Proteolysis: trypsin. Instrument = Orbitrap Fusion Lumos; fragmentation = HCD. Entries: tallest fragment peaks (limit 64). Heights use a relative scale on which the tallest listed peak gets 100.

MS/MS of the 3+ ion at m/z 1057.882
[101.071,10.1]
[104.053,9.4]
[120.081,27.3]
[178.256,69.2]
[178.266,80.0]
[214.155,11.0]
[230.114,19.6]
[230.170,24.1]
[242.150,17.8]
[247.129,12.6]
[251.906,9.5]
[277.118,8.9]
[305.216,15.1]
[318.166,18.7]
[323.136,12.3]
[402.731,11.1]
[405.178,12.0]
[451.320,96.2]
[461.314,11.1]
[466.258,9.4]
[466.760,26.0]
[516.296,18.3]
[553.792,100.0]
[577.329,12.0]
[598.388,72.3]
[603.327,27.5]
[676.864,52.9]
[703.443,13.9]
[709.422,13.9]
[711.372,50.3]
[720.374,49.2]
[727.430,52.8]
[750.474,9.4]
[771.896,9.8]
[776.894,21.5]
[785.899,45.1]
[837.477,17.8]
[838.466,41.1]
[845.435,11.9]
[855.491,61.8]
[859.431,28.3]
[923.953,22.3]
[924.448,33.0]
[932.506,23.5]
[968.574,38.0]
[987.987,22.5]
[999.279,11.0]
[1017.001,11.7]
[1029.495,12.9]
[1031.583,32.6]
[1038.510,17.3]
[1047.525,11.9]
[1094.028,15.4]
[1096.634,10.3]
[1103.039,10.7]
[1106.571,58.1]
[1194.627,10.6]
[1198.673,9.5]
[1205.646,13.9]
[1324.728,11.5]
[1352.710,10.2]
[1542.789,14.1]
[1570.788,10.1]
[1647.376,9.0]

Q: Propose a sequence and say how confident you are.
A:
#1 (tmtpro)-RIEGGSSN(deam)VFSMFEQTQIQEFK(tmtpro) (confidence 95%)

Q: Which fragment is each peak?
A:
553.792,b8^2+
451.320,y1
598.388,y2
855.491,y4
1106.571,b8
676.864,b10^2+
727.430,y3
711.372,b11-H2O^2+
720.374,b11^2+
785.899,b12^2+
838.466,y4-NH3
968.574,y5
924.448,b14^2+ isotope
859.431,b13^2+
603.327,b9^2+
120.081,imm F
987.987,b15^2+
923.953,b14^2+
776.894,b12-H2O^2+
230.114,internal QT
837.477,y4-H2O
242.150,internal QI
1038.510,b16^2+
1094.028,b17-NH3^2+
305.216,tag ion
1542.789,a12
703.443,b3
709.422,y3-H2O
1205.646,b9
1029.495,b16-H2O^2+
405.178,internal FEQ
1324.728,a10
461.314,b1
214.155,internal QI-CO
1096.634,y6
1352.710,b10
101.071,imm Q
1570.788,b12
104.053,imm M
277.118,internal FE

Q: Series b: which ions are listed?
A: b1, b3, b8, b9, b10, b11, b12, b13, b14, b15 and b16.